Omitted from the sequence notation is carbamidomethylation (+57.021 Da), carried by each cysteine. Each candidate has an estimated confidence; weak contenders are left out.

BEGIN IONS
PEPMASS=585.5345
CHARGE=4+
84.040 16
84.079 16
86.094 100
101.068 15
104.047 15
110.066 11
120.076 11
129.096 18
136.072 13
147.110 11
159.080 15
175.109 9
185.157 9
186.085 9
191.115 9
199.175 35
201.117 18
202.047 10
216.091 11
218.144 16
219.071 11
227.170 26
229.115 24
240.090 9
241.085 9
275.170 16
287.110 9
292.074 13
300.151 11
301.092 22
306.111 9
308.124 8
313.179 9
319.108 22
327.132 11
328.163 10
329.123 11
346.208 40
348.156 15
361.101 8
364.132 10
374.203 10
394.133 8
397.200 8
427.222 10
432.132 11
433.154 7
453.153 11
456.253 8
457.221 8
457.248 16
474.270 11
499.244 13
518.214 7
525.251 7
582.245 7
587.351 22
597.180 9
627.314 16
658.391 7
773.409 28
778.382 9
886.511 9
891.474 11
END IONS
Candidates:
* IIM[Oxidation]CSAMGQQSMVIDAIQAGAK	35%
* IIMCSAM[Oxidation]GQQSMVIDAIQAGAK	25%
* IIMCSAMGQQSM[Oxidation]VIDAIQAGAK	25%
Too few site-determining ions to place the modification firmly.
Source protein: Chemotaxis protein CheY (cheY, P24072)
Taxon: Bacillus subtilis
Explained peaks, taking the likeliest candidate: 275.170 y3 +GAK; 346.208 y4 +A; 474.270 y5 +Q; 587.351 y6 +I; 658.391 y7 +A; 773.409 y8 +D; 886.511 y9 +I; 457.248 y5-NH3; 319.108 internal CSA; 328.163 internal QAGA; 86.094 imm(L/I)

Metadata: Sample organism: Bacillus subtilis. Sample details: extract: phosphopeptide enrichment. Protease used: trypsin. Instrument | TripleTOF 5600.